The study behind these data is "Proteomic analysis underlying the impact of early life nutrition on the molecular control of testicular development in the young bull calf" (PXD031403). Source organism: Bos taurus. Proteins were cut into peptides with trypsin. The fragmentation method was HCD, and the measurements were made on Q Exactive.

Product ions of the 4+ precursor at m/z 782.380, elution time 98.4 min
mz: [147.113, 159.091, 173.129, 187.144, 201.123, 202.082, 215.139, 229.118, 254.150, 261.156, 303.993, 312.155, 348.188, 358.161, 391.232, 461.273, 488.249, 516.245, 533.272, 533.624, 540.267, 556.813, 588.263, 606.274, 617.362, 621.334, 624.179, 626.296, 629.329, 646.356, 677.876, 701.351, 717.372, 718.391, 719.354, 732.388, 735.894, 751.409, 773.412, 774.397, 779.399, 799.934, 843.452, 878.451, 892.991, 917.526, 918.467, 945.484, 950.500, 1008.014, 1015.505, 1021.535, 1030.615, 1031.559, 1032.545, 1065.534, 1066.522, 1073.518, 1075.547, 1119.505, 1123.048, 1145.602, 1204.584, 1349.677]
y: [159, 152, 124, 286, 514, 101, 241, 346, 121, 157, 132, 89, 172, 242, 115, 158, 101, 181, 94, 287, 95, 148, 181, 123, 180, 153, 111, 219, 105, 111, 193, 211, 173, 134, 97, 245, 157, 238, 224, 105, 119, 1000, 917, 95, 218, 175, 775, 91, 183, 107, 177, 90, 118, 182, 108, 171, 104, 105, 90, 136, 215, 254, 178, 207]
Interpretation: DLEFTIYDDDDVSPFLEGLEERPQRK
Confidence: 0.99
Modified residues: none; Monoisotopic mass: 3125.4829 Da; Cleavages seen: 16 of 25; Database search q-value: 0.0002; Protein match: Proteasome subunit alpha type-1 (PSMA1, Q3T0X5); Species: Bos taurus; Measured neutral mass: 3125.491 Da; Stretches of unproven order: D1-L2, F4-T5, G18-R25
Assigned peaks:
799.934 → y13++
843.452 → y14++
201.123 → a2
229.118 → b2
533.624 → y13+++
187.144 → internal TI-CO
358.161 → b3
215.139 → internal TI
751.409 → y12++
892.991 → y15++
1123.048 → y19++
701.351 → b6-H2O
677.876 → y11++
950.500 → y16++
588.263 → b5-H2O
1204.584 → y20++
1065.534 → y18++
147.113 → y1
621.334 → y10++
556.813 → y9++
606.274 → b5
1008.014 → y17++
719.354 → b6